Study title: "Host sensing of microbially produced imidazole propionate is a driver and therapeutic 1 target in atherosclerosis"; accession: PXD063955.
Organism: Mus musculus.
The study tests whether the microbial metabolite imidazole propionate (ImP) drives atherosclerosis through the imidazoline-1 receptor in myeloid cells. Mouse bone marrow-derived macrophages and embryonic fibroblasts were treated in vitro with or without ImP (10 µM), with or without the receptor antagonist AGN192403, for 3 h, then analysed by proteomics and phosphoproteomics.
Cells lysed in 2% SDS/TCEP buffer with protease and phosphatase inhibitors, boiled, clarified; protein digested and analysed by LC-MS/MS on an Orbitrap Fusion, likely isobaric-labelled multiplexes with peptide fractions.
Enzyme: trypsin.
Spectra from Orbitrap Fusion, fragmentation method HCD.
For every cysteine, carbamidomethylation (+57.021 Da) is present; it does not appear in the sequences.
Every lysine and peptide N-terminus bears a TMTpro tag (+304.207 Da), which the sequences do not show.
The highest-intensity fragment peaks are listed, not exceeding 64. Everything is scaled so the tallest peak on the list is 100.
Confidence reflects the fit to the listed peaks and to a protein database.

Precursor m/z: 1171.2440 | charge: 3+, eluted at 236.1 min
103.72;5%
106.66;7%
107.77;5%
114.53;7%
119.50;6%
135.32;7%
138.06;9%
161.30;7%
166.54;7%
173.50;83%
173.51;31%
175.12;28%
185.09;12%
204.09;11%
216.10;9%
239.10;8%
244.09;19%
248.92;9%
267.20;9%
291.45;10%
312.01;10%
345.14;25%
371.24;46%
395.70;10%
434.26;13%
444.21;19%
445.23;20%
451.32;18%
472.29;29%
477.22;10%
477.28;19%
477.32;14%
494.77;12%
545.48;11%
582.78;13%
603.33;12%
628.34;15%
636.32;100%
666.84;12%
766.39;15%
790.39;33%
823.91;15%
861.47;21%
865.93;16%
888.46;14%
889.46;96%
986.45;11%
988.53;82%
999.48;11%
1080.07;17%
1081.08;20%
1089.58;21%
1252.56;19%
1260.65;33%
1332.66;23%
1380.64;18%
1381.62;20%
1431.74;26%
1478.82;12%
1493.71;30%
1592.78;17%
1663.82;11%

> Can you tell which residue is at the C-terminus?
Arginine (R).

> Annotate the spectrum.
y1+ 175.12, NT internal 216.10, QD internal 244.09, TQD internal 345.14, y3+ 371.24, b1+ 434.26, VTQD internal 444.21, y4+ 472.29, y5+ 603.33, b3+ 636.32, y6+ 766.39, b5+ 790.39, a6+ 861.47, b6+ 889.46, b7+ 988.53, b8+ 1089.58, y10+ 1252.56, b10+ 1332.66, y11+ 1380.64, b11+ 1431.74, y12+ 1493.71, y13+ 1592.78, y14+ 1663.82

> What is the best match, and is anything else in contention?
1. ESDPGVVTQDVNTTTAVLQNENEYMTPVR (confidence 99%)

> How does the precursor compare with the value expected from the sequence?
The m/z calculates to 1171.2442, so the error is -0.2 ppm.

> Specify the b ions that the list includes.
b1, b3, b5, b6, b7, b8, b10 and b11.

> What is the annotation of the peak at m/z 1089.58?
The peak at m/z 1089.58 belongs to b8+, i.e. the first 8 residues (ESDPGVVT), charge 1+.

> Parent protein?
Non-SMC condensin I complex, subunit G (Ncapg, E9PWG6), residues 898 to 926.